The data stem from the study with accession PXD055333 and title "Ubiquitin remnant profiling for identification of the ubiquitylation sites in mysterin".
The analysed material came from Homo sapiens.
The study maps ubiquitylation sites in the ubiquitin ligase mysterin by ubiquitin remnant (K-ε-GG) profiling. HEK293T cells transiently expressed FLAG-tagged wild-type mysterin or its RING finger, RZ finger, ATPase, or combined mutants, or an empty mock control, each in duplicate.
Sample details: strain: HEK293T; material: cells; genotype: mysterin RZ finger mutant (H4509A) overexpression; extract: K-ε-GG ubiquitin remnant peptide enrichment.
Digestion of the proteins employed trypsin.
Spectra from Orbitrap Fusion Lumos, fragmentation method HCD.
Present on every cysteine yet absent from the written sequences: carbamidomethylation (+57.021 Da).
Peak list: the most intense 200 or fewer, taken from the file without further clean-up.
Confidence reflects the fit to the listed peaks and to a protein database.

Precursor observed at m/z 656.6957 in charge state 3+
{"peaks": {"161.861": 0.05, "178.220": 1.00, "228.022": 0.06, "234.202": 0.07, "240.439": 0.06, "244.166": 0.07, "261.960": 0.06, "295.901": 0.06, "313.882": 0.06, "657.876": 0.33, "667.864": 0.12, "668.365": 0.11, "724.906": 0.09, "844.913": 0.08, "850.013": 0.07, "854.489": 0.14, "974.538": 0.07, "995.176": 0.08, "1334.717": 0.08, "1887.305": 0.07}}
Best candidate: YPFILPHQQVDK[GG]GAIK
Estimated probability: 55%
Competing matches: YPFILPHQQVDKGAIK[GG] 5%
The peaks do not settle the modification site.
What each peak is under the best match:
667.864 → y11^2
668.365 → y11^2+i
854.489 → y14^2
1334.717 → y11